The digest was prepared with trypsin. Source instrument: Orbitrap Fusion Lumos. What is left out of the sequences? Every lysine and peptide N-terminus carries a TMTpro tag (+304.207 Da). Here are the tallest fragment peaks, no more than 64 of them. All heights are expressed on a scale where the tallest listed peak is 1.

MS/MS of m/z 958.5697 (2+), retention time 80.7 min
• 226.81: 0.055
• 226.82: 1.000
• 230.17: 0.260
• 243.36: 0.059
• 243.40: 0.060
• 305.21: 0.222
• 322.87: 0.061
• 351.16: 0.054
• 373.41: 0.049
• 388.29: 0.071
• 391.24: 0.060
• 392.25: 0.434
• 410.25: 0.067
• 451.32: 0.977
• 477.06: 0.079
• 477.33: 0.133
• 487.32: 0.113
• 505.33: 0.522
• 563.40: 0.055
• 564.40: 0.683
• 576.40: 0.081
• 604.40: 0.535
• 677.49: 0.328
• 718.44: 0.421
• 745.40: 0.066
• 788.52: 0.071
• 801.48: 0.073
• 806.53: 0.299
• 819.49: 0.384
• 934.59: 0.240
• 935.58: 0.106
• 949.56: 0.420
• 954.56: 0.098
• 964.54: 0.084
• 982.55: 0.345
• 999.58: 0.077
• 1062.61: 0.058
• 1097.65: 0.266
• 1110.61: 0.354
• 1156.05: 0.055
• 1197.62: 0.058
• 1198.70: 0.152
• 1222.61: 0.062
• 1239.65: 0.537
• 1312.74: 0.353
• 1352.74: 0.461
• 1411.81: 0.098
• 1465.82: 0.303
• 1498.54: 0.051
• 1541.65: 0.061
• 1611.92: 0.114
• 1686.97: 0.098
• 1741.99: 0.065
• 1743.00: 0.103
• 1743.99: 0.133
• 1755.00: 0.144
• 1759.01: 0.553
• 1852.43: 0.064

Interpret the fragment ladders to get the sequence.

For precursor m/z 958.5697 and charge 2+: neutral mass 1915.125 Da.

Take water plus a proton (19.018) as the start and read the y series from the C-terminus:
y1 451.32: +432.30 = K(+304.21)
y2 564.40: +113.08 = L/I
y3 677.49: +113.09 = L/I
y4 806.53: +129.04 = E
y5 934.59: +128.06 = Q
y6 1097.65: +163.06 = Y
y7 1198.70: +101.05 = T
y8 1312.74: +114.04 = N
y9 1411.81: +99.07 = V
What remains between the final y ion and the whole peptide (MH+)? 504.32 = a gap that fits L/I + S, or T + V, after taking off the terminal +304.21 (order open)

b fragments, read from the N-terminus, starting with one proton (1.007):
b1 392.25: +391.24 = S with the terminal +304.21
b2 505.33: +113.08 = L/I
b3 604.40: +99.07 = V
b4 718.44: +114.04 = N
b5 819.49: +101.05 = T
b6 982.55: +163.06 = Y
b7 1110.61: +128.06 = Q
b8 1239.65: +129.04 = E
b9 1352.74: +113.09 = L/I
b10 1465.82: +113.08 = L/I
Last b ion to whole peptide (MH+, less water): 432.30 = K(+304.21)

Peptide match SLVNTYQEILK; calc. mass 1915.128 Da. The mass differences alone cannot distinguish L from I.

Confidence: very high
Fragment assignments:
305.21	tag ion
392.25	b1
451.32	y1
477.33	a2
487.32	b2-18
505.33	b2
564.40	y2
576.40	a3
604.40	b3
677.49	y3
718.44	b4
788.52	y4-18
801.48	b5-18
806.53	y4
819.49	b5
934.59	y5
949.56	parent-18^2+
954.56	a6
964.54	b6-18
982.55	b6
1097.65	y6
1110.61	b7
1198.70	y7
1239.65	b8
1312.74	y8
1352.74	b9
1411.81	y9
1465.82	b10